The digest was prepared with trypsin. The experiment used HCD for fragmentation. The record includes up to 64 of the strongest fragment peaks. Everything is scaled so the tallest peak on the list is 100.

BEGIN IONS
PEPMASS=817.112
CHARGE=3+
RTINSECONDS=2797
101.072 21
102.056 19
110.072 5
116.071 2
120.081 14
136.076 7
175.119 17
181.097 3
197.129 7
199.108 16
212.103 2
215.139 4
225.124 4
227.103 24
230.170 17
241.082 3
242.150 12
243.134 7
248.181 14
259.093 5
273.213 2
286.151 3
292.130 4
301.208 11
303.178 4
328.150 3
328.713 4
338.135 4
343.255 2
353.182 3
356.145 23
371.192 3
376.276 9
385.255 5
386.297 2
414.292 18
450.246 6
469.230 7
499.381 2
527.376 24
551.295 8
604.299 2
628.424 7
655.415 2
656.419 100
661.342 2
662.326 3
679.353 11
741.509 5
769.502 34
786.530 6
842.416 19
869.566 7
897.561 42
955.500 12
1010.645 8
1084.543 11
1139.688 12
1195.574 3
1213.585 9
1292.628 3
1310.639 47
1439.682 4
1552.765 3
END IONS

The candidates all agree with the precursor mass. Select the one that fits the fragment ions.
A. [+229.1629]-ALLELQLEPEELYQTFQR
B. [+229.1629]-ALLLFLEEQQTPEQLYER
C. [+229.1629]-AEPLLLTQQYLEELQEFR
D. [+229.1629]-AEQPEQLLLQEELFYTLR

Result: A, [+229.1629]-ALLELQLEPEELYQTFQR.

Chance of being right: 99%
Interpreted peaks: 101.072 imm Q, 102.056 imm E, 120.081 imm F, 136.076 imm Y, 175.119 y1+, 199.108 int EP-CO, 215.139 int LE-CO, 225.124 int LE-H2O, 227.103 int EP, 230.170 tag ion, 241.082 int EE-H2O, 242.150 int LQ, 243.134 int LE, 259.093 int EE, 273.213 a1+, 286.151 y2-NH3+, 292.130 int YQ, 301.208 b1+, 303.178 y2+, 338.135 int EPE-H2O, 353.182 int ELQ-H2O, 356.145 int EPE, 371.192 int ELQ, 386.297 a2+, 414.292 b2+, 450.246 y3+, 469.230 int LEPE, 499.381 a3+, 527.376 b3+, 551.295 y4+, 628.424 a4+, 656.419 b4+, 661.342 y5-H2O+, 662.326 y5-NH3+, 679.353 y5+, 741.509 a5+, 769.502 b5+, 842.416 y6+, 869.566 a6+, 897.561 b6+, 955.500 y7+, 1010.645 b7+, 1084.543 y8+, 1139.688 b8+, 1195.574 y9-H2O+, 1213.585 y9+, 1292.628 y10-H2O+, 1310.639 y10+, 1439.682 y11+, 1552.765 y12+